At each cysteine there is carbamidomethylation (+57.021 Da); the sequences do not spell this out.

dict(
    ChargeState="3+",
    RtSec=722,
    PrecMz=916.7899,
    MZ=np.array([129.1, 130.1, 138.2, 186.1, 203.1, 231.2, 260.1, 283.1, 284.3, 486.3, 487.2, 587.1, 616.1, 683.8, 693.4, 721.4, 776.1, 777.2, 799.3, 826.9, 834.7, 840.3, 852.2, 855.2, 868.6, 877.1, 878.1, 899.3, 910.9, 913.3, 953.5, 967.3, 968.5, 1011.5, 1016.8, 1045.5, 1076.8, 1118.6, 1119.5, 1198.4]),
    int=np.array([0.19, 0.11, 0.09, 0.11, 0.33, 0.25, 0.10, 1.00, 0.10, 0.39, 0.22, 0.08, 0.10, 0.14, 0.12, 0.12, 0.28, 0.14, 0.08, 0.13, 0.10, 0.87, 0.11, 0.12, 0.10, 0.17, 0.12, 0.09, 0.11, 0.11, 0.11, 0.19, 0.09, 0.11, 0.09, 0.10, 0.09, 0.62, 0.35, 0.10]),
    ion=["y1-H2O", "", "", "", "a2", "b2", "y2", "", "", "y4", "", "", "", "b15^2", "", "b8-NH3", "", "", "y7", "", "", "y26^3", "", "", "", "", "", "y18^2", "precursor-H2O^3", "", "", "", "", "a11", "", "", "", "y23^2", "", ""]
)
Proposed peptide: TEPGKPGAVDSSAPAGGNQNNNAKPEIK
Match confidence: 0.90
Alternatives: none
Chemical formula: C114H186N36O43
Precursor mass error: +0.2 ppm
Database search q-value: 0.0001
Source protein: F-box-like/WD repeat-containing protein ebi (ebi, Q95RJ9)
Organism: Drosophila melanogaster
Neutral mass: 2747.348 Da
Order not fixed by the main ion series: T1-E2, P3-K5, P6-D10, S11-A15, G16-N21, N22-K24, P25-E26, I27-K28

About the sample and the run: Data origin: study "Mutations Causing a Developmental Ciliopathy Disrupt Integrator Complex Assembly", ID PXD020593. Species in the dataset: Drosophila melanogaster and Homo sapiens. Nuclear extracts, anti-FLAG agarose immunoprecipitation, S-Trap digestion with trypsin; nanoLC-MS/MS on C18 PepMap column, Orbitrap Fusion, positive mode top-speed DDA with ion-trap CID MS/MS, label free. Conditions of this sample: strain: S2. Proteins were digested with trypsin. The measurements were made on Orbitrap Fusion. Low-resolution MS/MS; allow 0.5 m/z on fragment masses.